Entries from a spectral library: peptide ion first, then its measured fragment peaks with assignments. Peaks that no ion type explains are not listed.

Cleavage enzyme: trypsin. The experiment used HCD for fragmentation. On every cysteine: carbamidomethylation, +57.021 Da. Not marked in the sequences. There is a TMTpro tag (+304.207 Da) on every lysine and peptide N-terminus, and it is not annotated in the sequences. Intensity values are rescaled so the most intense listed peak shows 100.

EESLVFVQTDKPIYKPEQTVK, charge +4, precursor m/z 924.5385
120.0802/16 (imm F)
305.2127/44 (whole tag)
434.2545/26 (b1)
451.3172/83 (y1)
550.3858/19 (y2)
563.2960/18 (b2)
650.3277/26 (b3)
651.4325/19 (y3)
719.4449/16 (y7(2+))
719.9451/23 (y7(2+) 13C)
748.4644/14 (y11(3+))
748.7999/33 (y11(3+) 13C)
763.4113/49 (b4)
779.4898/14 (y4)
862.4790/83 (b5)
897.5191/14 (b15(3+))
906.0439/20 (y10(2+))
906.5454/36 (y10(2+) 13C)
943.0261/36 (b11(2+))
1005.5834/100 (y6)
1009.5464/48 (b6)
1108.6129/40 (b7)
1122.1946/13 (y11(2+))
1452.7473/20 (b10)
1453.7498/30 (b10 13C)
ID confidence: confident